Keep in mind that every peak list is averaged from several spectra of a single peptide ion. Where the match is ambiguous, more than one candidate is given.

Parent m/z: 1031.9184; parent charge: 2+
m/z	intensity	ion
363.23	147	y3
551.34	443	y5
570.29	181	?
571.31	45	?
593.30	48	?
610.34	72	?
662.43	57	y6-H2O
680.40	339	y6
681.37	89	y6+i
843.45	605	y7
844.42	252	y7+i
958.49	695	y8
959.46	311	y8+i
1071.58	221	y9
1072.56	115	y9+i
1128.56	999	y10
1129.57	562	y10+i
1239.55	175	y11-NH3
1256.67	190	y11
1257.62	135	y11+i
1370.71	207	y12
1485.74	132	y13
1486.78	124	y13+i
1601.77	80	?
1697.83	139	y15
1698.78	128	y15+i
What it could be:
  DYSPDDNQGLDYETSMGR [high]
Modified residues: none | Molecular formula: C84H123N23O36S | Matched intensity: 93% | Cleavages seen: 11 of 17 | Residues the ladder does not order: D1-S3, P4-D5, T14-S15, M16-R18

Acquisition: Organism of origin: Zea mays. Fragmentation: HCD. MS2 resolution: low (0.5 m/z tolerance).